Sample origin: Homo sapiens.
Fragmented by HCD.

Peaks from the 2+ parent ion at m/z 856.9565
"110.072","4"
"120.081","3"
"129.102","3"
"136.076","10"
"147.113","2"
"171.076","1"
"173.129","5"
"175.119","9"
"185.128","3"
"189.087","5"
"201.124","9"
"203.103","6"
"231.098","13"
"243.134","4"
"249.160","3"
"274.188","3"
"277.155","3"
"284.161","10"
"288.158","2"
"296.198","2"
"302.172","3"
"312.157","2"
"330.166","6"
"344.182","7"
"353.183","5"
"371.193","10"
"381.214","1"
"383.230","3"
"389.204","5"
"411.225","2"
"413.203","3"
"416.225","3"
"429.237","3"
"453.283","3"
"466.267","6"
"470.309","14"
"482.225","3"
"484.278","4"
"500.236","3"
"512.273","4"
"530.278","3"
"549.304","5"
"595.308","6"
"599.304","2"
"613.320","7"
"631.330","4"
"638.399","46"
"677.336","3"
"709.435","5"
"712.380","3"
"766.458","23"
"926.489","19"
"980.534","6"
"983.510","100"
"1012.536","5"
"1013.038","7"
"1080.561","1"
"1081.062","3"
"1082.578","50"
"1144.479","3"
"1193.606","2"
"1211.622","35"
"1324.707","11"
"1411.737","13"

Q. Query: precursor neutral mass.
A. The calculation (m/z − 1.00728) × 2 returns 1711.898 Da.

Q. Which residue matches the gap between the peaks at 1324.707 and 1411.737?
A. A residue mass of 87.032, that of serine (S), matches the observed gap of 87.030.

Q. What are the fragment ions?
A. 175.119 [y1+ +R]; 274.188 [y2+ +V]; 470.309 [y4+ +PV]; 638.399 [y6+ +PA]; 709.435 [y7+ +A]; 766.458 [y8+ +G]; 926.489 [y9+ +C(cam)]; 983.510 [y10+ +G]; 1082.578 [y11+ +V]; 1211.622 [y12+ +E]; 1324.707 [y13+ +L]; 1411.737 [y14+ +S]; 189.087 [b2+ +TS]; 302.172 [b3+ +L]; 389.204 [b4+ +S]; 631.330 [b6+ +LE]; 453.283 [y4-NH3+]; 1193.606 [y12-H2O+]; 171.076 [b2-H2O+]; 284.161 [b3-H2O+]; 371.193 [b4-H2O+]; 484.278 [b5-H2O+]; 613.320 [b6-H2O+]; 173.129 [int. SL-CO]; 201.124 [int. SL]; 243.134 [int. LE]; 288.158 [int. SLS]; 296.198 [int. PVV]; 312.157 [int. SLE-H2O]; 330.166 [int. SLE]; 429.237 [int. SLEV]

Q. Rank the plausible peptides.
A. TSLSLEVGC(cam)GAPAPVVR - almost certain

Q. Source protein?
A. Lactoperoxidase (LPO, P22079), residues 115 to 131.

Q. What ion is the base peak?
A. The peak at m/z 983.510 is assigned to y10+, which represents the last 10 residues (GCGAPAPVVR), charge 1+.